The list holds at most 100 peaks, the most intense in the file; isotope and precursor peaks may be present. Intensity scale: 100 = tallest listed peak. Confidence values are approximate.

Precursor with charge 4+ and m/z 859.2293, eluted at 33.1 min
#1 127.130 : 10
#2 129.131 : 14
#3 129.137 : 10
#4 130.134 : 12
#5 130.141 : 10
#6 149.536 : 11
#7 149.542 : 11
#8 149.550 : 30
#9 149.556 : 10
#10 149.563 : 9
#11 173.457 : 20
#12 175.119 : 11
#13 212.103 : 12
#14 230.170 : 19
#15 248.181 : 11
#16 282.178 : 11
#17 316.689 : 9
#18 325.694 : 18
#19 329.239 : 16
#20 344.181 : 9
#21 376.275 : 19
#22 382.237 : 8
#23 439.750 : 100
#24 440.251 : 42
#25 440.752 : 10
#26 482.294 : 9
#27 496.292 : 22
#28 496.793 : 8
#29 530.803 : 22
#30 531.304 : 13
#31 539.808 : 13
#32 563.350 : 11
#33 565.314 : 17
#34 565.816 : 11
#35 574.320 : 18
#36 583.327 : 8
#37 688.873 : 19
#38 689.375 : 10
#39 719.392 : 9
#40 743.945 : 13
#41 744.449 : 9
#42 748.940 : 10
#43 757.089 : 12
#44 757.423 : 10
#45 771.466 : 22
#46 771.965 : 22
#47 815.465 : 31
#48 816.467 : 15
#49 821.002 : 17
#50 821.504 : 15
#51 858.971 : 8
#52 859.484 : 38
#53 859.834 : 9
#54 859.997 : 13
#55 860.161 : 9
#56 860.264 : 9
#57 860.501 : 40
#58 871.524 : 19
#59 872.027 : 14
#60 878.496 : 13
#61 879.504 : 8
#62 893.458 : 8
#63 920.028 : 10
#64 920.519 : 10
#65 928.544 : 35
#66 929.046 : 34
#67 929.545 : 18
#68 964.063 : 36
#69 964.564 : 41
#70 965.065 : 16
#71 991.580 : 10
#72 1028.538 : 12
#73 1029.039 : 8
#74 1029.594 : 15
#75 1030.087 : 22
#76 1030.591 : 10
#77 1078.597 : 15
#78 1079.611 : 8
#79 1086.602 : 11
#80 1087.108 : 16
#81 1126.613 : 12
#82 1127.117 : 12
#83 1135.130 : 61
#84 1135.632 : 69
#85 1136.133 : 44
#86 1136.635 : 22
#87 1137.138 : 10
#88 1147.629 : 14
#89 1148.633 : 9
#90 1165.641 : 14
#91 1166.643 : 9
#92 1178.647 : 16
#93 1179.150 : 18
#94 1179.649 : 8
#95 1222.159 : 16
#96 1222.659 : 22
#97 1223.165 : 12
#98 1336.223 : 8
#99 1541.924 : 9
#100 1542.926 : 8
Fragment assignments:
y1 +R 175.119
y7 815.465
y12 1541.924
y12^2+ 771.466
y13^2+ +V 821.002
y14^2+ +T 871.524
y15^2+ +N 928.544
y16^2+ +A 964.063
y17^2+ +M 1029.594
y18^2+ +N 1086.602
y19^2+ +P 1135.130
y19^3+ 757.089
y20^2+ +S 1178.647
y21^2+ +S 1222.159
y23^2+ +DL 1336.223
b1 +[TMT6plex]-V 329.239
b3 +PH 563.350
b3^2+ 282.178
b4^2+ +S 325.694
b5^2+ +L 382.237
b6 +D 878.496
b6^2+ 439.750
b7 +L 991.580
b7^2+ 496.292
b8 +S 1078.597
b8^2+ 539.808
b9 +S 1165.641
b9^2+ 583.327
b11^2+ +PN 688.873
y15-17^2+ 920.028
y19-17^2+ 1126.613
b4-18^2+ 316.689
b8-18^2+ 530.803
b9-18 1147.629
b9-18^2+ 574.320
int PN 212.103
int LET 344.181
tag ion 230.170
reporter 127.130
reporter 129.131
reporter 129.137
reporter 130.134
reporter 130.141
b6^2+ iso1 440.251
b6^2+ iso2 440.752
b7^2+ iso1 496.793
b8-18^2+ iso1 531.304
b11^2+ iso1 689.375
y19^3+ iso1 757.423
y12^2+ iso1 771.965
y7 iso1 816.467
y13^2+ iso1 821.504
y14^2+ iso1 872.027
b6 iso1 879.504
y15^2+ iso1 929.046
y15^2+ iso2 929.545
y16^2+ iso1 964.564
y16^2+ iso2 965.065
y17^2+ iso1 1030.087
y17^2+ iso2 1030.591
y18^2+ iso1 1087.108
y19-17^2+ iso1 1127.117
y19^2+ iso1 1135.632
y19^2+ iso2 1136.133
y19^2+ iso3 1136.635
b9-18 iso1 1148.633
b9 iso1 1166.643
y20^2+ iso1 1179.150
y20^2+ iso2 1179.649
y21^2+ iso1 1222.659
y21^2+ iso2 1223.165
y12 iso1 1542.926
Call: [TMT6plex]-VPHSLDLSSPNMANTVNAALK[TMT6plex]PLETLSR
Chance of being right: 0.99
Modified residues: a TMT 6/10/11-plex tag on the N-terminus and a TMT 6/10/11-plex tag on K21 | Calculated monoisotopic mass: 3432.8805 Da | Error: +2.2 ppm | Intensity explained: 78% | Cleavages seen: 17 of 27 | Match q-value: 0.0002 | Source protein: E3 ubiquitin-protein ligase HUWE1 (HUWE1, Q7Z6Z7) | Position in protein: 2228-2255 | Organism: Homo sapiens | Measured neutral mass: 3432.888 Da

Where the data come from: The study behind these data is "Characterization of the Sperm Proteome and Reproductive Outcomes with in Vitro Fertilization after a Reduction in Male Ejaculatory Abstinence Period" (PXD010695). The analysed material came from Homo sapiens. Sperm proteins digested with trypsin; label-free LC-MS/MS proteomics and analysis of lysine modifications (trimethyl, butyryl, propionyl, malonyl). Cleaved with trypsin. The instrument in this experiment was Orbitrap Fusion; ions were fragmented by HCD.